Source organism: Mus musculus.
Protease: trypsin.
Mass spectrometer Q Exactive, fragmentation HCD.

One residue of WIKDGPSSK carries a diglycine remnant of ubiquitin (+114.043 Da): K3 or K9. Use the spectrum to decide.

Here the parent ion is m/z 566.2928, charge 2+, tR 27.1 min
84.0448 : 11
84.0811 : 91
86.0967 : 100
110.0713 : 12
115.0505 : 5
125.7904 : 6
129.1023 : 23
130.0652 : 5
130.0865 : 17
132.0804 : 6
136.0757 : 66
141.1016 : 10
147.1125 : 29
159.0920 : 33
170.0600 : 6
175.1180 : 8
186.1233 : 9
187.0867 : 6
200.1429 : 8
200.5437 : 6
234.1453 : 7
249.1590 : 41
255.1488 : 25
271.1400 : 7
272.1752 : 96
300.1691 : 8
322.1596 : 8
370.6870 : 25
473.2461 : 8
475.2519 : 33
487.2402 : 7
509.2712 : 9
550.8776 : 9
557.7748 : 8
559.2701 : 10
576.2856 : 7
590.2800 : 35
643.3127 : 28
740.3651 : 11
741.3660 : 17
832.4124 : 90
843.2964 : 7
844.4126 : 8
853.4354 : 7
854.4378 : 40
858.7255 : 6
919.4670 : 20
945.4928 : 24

y1 at 147.1125, y5 at 475.2519 and y6 at 590.2800 can be explained by K3 but not by K9. The location is K3: WIK(+114.04)DGPSSK.

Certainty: firm
Marked peaks:
147.1125,y1
234.1453,y2
475.2519,y5
590.2800,y6
832.4124,y7
945.4928,y8
473.2461,y8++
300.1691,b2
129.1023,y1-H2O
130.0865,y1-NH3
272.1752,a2
557.7748,precursor-NH3++
84.0811,imm K-NH3
86.0967,imm L/I
159.0920,imm W